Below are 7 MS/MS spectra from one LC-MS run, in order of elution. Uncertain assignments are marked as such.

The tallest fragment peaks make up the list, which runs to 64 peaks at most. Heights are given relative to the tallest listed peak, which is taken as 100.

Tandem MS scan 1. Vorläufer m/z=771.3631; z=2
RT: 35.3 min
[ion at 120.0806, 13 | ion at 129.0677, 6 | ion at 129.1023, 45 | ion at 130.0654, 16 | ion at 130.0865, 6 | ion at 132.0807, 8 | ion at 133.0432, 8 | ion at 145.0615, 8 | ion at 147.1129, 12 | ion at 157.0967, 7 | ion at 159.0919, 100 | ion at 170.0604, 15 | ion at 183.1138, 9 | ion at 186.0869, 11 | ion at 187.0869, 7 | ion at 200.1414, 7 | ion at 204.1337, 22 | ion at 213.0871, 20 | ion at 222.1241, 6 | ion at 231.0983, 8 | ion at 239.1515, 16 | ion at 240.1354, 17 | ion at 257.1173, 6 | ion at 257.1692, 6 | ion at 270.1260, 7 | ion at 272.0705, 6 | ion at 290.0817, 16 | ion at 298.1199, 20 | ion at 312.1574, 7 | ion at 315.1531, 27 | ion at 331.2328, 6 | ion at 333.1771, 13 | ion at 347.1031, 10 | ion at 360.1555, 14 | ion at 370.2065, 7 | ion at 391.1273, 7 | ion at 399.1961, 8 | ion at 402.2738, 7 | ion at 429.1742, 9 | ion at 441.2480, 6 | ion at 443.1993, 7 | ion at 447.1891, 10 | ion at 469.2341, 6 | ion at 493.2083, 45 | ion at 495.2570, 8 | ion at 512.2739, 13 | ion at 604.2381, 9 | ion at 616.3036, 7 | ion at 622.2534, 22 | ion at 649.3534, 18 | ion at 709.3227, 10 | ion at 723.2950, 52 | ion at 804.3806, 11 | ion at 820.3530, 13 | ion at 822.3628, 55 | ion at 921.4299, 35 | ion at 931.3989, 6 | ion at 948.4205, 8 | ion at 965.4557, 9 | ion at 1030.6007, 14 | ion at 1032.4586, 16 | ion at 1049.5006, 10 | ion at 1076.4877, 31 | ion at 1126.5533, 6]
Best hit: VGSGDTNN[Deamidated]FPYLEK (confidence 0.25); VGSGDTN[Deamidated]NFPYLEK (confidence 0.25)
Peak identities, taking the likeliest candidate: immonium F 120.08, a2 129.10, y1-NH3 130.09, y1 147.11, b2 157.10, y5 649.35, y9 1126.55

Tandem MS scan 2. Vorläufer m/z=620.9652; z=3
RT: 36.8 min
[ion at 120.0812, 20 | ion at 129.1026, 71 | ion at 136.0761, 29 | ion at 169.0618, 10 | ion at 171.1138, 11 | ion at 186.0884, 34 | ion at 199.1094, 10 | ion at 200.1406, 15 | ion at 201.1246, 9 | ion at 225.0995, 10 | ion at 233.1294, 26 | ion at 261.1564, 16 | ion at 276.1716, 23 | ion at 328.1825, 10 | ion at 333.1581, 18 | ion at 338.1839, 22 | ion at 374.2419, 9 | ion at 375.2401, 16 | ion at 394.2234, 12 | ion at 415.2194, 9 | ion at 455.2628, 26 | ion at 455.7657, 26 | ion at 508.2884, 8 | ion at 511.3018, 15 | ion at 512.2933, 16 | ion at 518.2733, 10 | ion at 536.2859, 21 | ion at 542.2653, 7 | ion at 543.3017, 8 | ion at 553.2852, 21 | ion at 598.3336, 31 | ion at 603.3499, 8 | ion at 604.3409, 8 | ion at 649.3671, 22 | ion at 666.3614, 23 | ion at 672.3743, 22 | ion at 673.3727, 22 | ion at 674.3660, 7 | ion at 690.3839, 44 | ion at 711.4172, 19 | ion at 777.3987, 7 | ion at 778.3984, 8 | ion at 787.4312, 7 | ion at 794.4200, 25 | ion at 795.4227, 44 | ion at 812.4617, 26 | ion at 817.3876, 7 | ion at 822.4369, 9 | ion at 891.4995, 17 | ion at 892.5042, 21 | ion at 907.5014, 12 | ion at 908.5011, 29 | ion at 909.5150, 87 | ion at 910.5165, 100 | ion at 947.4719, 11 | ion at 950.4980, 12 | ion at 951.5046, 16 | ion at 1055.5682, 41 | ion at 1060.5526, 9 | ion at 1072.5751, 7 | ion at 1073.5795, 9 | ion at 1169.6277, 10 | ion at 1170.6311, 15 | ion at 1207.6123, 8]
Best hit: NIC[Carbamidomethyl]EHFLSSFNHVTR (confidence 0.80)
Peak identities: immonium F 120.08, a2 200.14, y2 276.17, y3 375.24, y4 512.29, y13++ 817.39, y8 947.47, y9 1060.55, y10 1207.61

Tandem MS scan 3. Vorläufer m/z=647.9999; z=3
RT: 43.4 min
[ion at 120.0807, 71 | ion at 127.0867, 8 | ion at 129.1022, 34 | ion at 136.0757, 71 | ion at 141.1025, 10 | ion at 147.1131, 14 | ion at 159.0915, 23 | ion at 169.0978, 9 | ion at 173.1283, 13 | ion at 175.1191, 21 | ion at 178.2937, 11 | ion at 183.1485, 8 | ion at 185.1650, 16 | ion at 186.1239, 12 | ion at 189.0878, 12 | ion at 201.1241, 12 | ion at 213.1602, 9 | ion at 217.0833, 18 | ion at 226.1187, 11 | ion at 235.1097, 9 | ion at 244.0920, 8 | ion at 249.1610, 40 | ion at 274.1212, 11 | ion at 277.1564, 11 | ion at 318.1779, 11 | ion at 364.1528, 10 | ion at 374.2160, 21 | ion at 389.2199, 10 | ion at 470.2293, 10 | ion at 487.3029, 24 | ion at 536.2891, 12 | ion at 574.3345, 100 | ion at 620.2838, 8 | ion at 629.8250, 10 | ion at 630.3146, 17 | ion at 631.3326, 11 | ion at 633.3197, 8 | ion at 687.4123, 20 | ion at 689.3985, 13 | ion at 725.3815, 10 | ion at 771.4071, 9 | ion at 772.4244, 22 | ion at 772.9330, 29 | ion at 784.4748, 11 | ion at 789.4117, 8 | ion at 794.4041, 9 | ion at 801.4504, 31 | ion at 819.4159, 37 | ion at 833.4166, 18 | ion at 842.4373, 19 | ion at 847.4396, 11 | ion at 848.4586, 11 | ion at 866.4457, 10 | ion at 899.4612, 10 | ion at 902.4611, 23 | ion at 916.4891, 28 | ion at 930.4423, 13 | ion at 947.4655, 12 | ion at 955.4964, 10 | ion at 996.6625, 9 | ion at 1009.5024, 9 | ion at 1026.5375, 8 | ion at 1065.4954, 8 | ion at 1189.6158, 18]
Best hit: LYSEFLGK[Carbamidomethyl]QPWFAGNK (confidence 0.75)
Peak identities: immonium F 120.08, y1-H2O 129.10, immonium Y 136.08, y1 147.11, immonium W 159.09, a2 249.16, b2 277.16, y3 318.18, SEF internal 364.15, y4 389.22, y5 536.29, y12++ 725.38, y7 819.42, y14++ 833.42, y8-NH3 930.44, y8 947.47, y10 1189.62

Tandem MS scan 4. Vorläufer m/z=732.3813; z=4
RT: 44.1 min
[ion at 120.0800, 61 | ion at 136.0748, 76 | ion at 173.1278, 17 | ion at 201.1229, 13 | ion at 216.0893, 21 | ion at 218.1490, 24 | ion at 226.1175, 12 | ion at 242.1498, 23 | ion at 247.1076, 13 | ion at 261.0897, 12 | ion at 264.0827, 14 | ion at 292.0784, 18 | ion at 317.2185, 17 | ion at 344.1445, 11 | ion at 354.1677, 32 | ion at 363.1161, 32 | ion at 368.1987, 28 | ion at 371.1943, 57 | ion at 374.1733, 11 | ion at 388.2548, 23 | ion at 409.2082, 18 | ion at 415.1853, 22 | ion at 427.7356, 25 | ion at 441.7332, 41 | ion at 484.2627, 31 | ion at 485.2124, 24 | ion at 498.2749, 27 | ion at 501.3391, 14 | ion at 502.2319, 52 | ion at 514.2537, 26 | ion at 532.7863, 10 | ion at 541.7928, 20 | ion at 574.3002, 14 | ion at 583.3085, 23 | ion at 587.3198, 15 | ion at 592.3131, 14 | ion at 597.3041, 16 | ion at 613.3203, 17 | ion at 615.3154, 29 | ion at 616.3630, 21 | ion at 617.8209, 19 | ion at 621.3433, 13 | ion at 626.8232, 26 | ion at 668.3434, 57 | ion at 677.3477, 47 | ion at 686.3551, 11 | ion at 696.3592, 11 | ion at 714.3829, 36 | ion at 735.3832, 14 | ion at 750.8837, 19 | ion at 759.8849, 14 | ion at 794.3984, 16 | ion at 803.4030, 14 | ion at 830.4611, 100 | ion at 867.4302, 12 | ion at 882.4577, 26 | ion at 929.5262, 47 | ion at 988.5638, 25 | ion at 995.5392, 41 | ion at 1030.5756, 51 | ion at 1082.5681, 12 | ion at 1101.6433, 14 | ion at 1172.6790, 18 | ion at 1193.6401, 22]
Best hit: GK[Carbamidomethyl]QIHNFISTSTFSQYTVVDDIAVAK (confidence 0.60); [Carbamidomethyl]-GKQIHNFISTSTFSQYTVVDDIAVAK (confidence 0.10)
Peak identities, taking the likeliest candidate: immonium F 120.08, immonium Y 136.07, y2-NH3 201.12, y2 218.15, b2-NH3 226.12, QI internal 242.15, y3 317.22, DDI internal 344.14, b6++ 368.20, y4 388.25, b7++ 441.73, b8++ 498.27, y5 501.34, b9-H2O++ 532.79, b9++ 541.79, b10-H2O++ 583.31, b10++ 592.31, y6 616.36, b5 621.34, b11-H2O++ 626.82, b12-H2O++ 677.35, b12++ 686.36, y13-NH3++ 696.36, b6 735.38, b13-H2O++ 750.88, b13++ 759.88, b14-H2O++ 794.40, b14++ 803.40, y8 830.46, b15++ 867.43, b7 882.46, y9 929.53, b8 995.54, y10 1030.58, b9 1082.57, y11 1193.64

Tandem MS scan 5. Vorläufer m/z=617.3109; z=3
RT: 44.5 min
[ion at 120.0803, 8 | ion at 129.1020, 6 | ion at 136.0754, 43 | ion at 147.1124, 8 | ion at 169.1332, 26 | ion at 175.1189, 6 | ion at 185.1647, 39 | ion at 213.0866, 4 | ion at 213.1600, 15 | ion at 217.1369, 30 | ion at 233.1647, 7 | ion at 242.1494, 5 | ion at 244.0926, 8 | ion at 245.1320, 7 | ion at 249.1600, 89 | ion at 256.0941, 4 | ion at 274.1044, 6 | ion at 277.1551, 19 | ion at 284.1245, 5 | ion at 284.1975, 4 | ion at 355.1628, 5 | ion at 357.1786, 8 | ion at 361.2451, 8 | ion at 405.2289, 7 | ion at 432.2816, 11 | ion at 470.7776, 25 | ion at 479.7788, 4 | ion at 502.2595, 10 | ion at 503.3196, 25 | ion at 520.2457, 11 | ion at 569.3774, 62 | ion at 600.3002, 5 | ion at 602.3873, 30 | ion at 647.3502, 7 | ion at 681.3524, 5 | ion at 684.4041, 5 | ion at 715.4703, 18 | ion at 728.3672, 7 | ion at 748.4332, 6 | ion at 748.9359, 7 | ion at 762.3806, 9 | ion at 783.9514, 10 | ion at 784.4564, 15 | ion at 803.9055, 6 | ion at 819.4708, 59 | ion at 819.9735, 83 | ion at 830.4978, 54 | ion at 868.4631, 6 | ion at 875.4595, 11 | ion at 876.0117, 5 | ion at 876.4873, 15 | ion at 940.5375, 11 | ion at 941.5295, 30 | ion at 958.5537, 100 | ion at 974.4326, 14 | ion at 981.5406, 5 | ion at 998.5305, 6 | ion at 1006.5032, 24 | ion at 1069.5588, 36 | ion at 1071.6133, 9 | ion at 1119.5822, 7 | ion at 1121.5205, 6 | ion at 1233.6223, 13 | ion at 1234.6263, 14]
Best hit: IMADSVNIMLDK[Carbamidomethyl]WEK (confidence 0.40)
Peak identities: y1-H2O 129.10, y1 147.11, a2 217.14, b2 245.13, y4 647.35, y5 762.38, y6 875.46, y7 1006.50, y8 1119.58, y9 1233.62, y9 13C 1234.63

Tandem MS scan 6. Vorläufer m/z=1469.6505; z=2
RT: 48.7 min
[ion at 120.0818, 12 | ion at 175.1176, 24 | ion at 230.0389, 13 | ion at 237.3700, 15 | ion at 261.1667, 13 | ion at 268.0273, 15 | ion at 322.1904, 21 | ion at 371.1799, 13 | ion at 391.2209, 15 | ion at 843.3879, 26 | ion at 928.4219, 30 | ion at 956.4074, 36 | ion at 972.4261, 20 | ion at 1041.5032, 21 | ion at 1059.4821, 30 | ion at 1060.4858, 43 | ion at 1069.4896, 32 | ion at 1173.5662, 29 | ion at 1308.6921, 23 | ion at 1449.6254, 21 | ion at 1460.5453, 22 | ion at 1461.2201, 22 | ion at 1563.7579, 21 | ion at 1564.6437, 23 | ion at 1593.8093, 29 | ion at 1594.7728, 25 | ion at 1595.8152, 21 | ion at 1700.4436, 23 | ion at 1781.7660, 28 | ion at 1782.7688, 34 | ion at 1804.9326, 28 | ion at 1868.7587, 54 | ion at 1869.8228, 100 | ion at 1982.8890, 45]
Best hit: LFEGENEHLSSMN[Deamidated]NYLSETYQEFR (confidence 0.45); LFEGENEHLSSMNN[Deamidated]YLSETYQEFR (confidence 0.35)
Peak identities, taking the likeliest candidate: immonium F 120.08, y1 175.12, y2 322.19, y6 843.39, a8 928.42, b8 956.41, y7 972.43, a9 1041.50, y8 1059.48, y17++ 1060.49, b9 1069.49, y14 1782.77, y15 1869.82, y16 1982.89

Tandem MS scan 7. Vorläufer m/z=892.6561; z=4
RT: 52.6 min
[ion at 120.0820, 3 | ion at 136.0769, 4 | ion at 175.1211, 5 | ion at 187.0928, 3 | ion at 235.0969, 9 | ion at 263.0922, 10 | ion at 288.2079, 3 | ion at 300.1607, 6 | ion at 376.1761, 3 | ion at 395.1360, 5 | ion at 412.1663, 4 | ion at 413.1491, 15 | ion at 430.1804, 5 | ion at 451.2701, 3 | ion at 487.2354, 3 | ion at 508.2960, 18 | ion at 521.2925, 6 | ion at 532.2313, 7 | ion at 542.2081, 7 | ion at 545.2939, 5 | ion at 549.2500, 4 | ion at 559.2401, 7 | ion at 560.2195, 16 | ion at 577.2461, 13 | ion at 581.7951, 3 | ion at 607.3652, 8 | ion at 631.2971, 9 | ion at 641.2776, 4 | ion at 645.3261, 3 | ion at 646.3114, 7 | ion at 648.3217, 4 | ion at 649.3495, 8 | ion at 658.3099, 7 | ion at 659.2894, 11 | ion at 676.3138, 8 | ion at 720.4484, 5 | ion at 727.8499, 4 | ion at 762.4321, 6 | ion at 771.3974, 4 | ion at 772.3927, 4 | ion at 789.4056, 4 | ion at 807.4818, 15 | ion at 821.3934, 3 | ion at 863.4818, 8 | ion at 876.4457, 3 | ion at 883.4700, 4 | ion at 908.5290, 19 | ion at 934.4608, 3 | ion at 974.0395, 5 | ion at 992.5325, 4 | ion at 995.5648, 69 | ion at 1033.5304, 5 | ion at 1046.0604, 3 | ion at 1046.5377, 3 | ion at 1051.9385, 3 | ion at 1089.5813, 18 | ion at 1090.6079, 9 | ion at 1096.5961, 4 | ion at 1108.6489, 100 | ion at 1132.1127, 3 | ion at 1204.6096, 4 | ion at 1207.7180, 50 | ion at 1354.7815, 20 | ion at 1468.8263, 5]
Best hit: MMLPPEC[Carbamidomethyl]SHLLVEEYMGDTEDPETLQAQFR via the M+1 peak (confidence 0.90)
Bond coverage: 10 of 29
Peak identities: immonium F 120.08, immonium Y 136.08, y1 175.12, a2 235.10, b2 263.09, b3 376.18, y4 521.29, y9++ 545.29, b11-H2O++ 646.31, y5 649.35, y6 762.43, y7 863.48, y8 992.53, y9 1089.58, y10 1204.61

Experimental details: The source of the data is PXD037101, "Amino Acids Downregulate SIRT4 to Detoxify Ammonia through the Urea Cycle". Source species: Mus musculus. Conditions of this sample: material: liver; extract: carbamyl-lysine peptide immunoenrichment. For digestion, trypsin was used. MS instrument: Orbitrap Fusion Lumos | fragmentation: HCD.